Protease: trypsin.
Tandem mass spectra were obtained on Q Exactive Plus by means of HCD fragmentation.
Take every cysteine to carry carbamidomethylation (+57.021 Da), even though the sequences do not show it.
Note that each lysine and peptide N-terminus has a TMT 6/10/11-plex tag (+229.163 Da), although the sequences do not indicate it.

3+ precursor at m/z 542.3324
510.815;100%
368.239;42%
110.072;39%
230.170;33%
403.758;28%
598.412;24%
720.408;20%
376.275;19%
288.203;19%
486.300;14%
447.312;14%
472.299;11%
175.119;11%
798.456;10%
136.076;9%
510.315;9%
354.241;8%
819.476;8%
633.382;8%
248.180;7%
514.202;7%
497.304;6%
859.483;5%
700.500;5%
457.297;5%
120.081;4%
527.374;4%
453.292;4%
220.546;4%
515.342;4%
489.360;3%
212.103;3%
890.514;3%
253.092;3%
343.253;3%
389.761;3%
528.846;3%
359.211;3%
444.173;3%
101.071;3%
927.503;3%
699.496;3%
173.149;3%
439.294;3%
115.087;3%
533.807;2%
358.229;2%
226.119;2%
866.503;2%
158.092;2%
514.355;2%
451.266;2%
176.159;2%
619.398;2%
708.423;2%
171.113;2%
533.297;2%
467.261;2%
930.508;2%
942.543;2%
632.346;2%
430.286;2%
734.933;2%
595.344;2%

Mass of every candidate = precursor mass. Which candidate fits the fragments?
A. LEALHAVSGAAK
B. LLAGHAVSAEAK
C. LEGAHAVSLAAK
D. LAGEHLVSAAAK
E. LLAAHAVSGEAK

(E)
In terms of matched b and y ions, the counts are 4 for A, 4 for B, 4 for C, 3 for D and 12 for E.

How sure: confident
Fragment assignments: 376.275 y1 | 447.312 y2 | 633.382 y4 | 720.408 y5 | 819.476 y6 | 890.514 y7 | 343.253 b1 | 527.374 b3 | 598.412 b4 | 368.239 b5^2 | 403.758 b6^2 | 453.292 b7^2 | 430.286 y2-NH3 | 110.072 immonium H | 230.170 cleaved tag